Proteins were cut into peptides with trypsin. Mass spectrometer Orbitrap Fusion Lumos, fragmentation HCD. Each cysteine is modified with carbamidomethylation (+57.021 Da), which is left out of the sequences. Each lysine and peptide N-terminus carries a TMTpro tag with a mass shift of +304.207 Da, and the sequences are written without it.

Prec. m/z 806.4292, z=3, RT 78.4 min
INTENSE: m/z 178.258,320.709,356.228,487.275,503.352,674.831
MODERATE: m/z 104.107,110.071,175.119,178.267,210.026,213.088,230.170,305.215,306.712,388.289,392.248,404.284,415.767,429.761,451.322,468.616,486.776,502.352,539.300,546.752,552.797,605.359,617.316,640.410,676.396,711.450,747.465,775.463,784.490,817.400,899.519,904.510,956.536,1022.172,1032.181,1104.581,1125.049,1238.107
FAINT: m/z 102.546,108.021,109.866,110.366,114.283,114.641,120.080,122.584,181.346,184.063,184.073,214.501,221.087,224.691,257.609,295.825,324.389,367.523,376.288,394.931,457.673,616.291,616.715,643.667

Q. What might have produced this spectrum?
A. {"VVHAFDMEDLGDKAVY": 0.99}

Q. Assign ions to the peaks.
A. 110.071 -> imm. H, 120.080 -> imm. F, 305.215 -> tag ion, 320.709 -> b3++, 356.228 -> b4++, 376.288 -> a1, 404.284 -> b1, 429.761 -> b5++, 487.275 -> b6++, 503.352 -> b2, 552.797 -> b7++, 605.359 -> internal GDK, 617.316 -> b8++, 640.410 -> b3, 674.831 -> b9++, 676.396 -> internal GDKA, 711.450 -> b4, 784.490 -> y4, 817.400 -> b12++, 899.519 -> y5, 956.536 -> y6, 1104.581 -> b7

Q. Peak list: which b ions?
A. b1, b2, b3, b4, b5, b6, b7, b8, b9 and b12.